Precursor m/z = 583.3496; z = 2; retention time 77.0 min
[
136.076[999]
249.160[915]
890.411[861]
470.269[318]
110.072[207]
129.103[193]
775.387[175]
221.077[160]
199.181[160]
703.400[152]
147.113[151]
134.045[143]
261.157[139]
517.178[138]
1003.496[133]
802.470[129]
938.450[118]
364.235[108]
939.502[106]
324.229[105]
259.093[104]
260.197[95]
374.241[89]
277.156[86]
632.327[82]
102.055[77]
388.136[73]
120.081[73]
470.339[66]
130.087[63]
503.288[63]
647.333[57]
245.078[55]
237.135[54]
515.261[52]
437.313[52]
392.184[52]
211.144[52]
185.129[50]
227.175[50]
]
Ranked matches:
#1 LIHVIQSVEK (very likely, 90%)
Elemental formula: C53H92N14O15; Theoretical neutral mass: 1164.6867 Da; Error: -1.7 ppm; Cleavages seen: 4 of 9; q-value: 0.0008; Taxon: Gallus gallus; Order not shown by the fragments: I5-E9
Peak annotations:
ion	m/z
y1 +K	147.11
y6	703.40
y7 +V	802.47
y8++ +H	470.27
b2 +LI	227.18
b3 +H	364.24
y1-H2O	129.10
y1-NH3	130.09
a2	199.18
imm. E	102.06
imm. H	110.07

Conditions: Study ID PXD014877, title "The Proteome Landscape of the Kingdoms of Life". Enzyme used for proteolysis: trypsin. The measurements used Q Exactive as the mass spectrometer and HCD for fragmentation.